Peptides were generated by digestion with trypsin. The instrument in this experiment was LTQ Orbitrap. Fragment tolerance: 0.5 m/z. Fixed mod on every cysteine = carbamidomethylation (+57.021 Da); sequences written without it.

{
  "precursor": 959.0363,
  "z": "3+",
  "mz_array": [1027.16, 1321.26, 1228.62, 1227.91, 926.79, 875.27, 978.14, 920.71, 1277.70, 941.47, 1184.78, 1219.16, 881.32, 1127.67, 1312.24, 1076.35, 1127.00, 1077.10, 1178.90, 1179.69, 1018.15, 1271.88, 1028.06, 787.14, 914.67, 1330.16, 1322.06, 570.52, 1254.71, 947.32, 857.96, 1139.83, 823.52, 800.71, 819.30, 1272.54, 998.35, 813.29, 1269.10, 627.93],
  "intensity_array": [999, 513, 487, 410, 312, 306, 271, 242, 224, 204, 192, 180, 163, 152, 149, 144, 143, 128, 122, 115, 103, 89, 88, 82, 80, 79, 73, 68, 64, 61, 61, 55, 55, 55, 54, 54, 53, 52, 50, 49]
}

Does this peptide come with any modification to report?
Yes, the peptide has phosphorylation on S11.

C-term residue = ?
K (lysine).

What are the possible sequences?
SFSVSDTVGNS(+79.97)DDDDDGEDETKFDAK (confidence 0.85) or SFSVSDTVGNSDDDDDGEDET(+79.97)KFDAK (confidence 0.10)

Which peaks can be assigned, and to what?
ion	m/z
y10++	570.52
y14++	800.71
b8	823.52
y15++	857.96
y24+++	881.32
precursor-H3PO4+++	926.79
y16++	941.47
y18-H3PO4++	978.14
y17++	998.35
y18++	1027.16
y19++	1076.35
y20++	1127.00
y22-H3PO4++	1178.90
y21++	1184.78
y22-H2O++	1219.16
y22++	1227.91
y11	1254.71
b23++ or y24-H3PO4++	1271.88
y23++	1277.70
y24-H2O++	1312.24
y24++	1321.26

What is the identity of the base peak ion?
m/z 1027.16 is due to y18++, that is, the last 18 residues (GNSDDDDDGEDETKFDAK), charge 2+.

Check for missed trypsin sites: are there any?
Number missed: 1, directly after K22.

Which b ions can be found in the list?
b8.

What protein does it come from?
Peptidyl-prolyl cis-trans isomerase CYP57 (CYP57, Q6Q152), residues 275 to 300.